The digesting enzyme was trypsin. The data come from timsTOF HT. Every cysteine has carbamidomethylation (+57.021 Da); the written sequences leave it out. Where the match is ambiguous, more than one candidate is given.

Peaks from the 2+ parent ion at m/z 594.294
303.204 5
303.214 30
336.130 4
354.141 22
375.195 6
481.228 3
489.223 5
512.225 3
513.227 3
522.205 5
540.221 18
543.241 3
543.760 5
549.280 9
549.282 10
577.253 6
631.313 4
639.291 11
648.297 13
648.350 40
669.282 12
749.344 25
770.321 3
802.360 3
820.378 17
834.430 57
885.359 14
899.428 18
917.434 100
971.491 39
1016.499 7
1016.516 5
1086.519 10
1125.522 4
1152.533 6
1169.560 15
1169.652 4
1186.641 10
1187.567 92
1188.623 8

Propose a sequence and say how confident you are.
* TDHWVMDKR - 0.90

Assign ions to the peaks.
y2+ = 303.21, b3-H2O+ = 336.13, b3+ = 354.14, a4+ = 512.23, b4-H2O+ = 522.21, b4+ = 540.22, y8++ = 543.76, y4+ = 549.28, b5+ = 639.29, y5+ = 648.35, y6+ = 834.43, b7+ = 885.36, y7+ = 971.49, y8+ = 1086.52, prec+ = 1187.57
Probably mixed in: ATVPATASDAER (2+, m/z 594.80): y6+ = 648.30, y7+ = 749.34, y8+ = 820.38, y9+ = 917.43, y10+ = 1016.50